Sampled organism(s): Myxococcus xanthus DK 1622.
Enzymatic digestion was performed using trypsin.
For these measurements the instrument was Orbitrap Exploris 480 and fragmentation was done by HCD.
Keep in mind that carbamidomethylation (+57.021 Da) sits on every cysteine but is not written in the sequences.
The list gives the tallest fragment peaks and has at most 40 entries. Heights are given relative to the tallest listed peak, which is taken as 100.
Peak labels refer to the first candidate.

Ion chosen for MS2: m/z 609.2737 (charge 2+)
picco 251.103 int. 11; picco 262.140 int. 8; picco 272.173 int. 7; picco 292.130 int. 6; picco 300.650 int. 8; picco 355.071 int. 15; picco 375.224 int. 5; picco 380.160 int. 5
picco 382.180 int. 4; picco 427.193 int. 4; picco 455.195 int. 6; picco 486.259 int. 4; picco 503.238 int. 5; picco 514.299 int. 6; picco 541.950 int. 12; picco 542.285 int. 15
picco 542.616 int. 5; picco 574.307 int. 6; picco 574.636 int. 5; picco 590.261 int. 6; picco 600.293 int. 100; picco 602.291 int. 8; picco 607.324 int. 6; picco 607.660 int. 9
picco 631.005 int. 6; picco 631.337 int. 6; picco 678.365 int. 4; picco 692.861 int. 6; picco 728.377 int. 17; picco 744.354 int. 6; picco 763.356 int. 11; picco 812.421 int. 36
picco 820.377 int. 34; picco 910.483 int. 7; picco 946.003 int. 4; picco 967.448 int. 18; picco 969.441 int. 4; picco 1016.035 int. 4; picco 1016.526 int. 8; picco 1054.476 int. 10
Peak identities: 272.17 is y2 +PR; 503.24 is y4 +AC; 600.29 is y5 +P; 300.65 is y5++; 763.36 is y6 +Y; 382.18 is y6++; 820.38 is y7 +G; 967.45 is y8 +F; 1054.48 is y9 +S; 251.10 is b2 +YS; 455.20 is b4 +FG; 380.16 is b3-H2O; 292.13 is int. SFG
Rank 1: YSFGYPACPR [99%]
Calculated mass: 1216.5335 Da | Precursor mass error: -0.6 ppm | Share of listed intensity explained: 50% | Bond coverage: 7 of 9 | From protein: Methionine synthase (metH, Q1DAW7) | Position in protein: 1095-1104 | Protein's organism: Myxococcus xanthus | Measured neutral mass: 1216.533 Da | Residues whose order the peaks leave open: A7-C8, P9-R10